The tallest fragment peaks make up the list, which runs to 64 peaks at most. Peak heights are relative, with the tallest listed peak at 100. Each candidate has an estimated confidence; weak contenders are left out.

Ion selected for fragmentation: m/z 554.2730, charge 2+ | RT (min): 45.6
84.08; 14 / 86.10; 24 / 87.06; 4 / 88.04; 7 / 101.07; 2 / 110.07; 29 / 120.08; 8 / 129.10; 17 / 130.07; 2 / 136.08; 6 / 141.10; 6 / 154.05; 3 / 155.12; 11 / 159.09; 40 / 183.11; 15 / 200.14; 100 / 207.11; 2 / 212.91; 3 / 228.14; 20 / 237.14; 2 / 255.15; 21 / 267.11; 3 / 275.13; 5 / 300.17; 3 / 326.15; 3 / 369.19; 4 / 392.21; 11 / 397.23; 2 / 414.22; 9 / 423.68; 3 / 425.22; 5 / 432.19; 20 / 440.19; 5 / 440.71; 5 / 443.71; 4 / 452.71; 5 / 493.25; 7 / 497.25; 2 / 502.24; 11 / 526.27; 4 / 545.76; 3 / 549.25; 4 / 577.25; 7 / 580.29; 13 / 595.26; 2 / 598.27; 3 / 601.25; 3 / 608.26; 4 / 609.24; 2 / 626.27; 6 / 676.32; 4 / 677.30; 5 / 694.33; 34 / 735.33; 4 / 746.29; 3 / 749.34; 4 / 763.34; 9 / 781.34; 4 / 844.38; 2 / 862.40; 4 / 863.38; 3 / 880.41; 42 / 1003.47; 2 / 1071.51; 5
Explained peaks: 86.10 = immonium L/I, 87.06 = a1, 110.07 = immonium H, 159.09 = immonium W, 200.14 = a2, 228.14 = b2, 237.14 = y2-H2O, 255.15 = y2, 275.13 = int(HH), 300.17 = int(LW), 326.15 = int(STH), 392.21 = y3, 414.22 = b3, 432.19 = y7-NH3(2+), 440.19 = int(NSTH), 440.71 = y7(2+), 497.25 = y8(2+), 545.76 = p-NH3(2+), 580.29 = y5, 676.32 = y6-H2O, 677.30 = y6-NH3, 694.33 = y6, 862.40 = y7-H2O, 863.38 = y7-NH3, 880.41 = y7
Proposed sequence: NLWNSTHHV (0.99)
Elemental formula: C49H70N16O14 | Calculated mass: 1106.5257 Da | Bond coverage: 6 of 8 | Source protein: Receptor-type tyrosine-protein phosphatase kappa (PTPRK, Q15262) | Taxon: Homo sapiens | Residues whose order the peaks leave open: S5-T6, H8-V9

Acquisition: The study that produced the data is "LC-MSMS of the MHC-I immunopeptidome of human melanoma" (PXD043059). The biological material was derived from Homo sapiens. Proteolytic digestion was not part of the sample preparation. Analysis was carried out on orbitrap.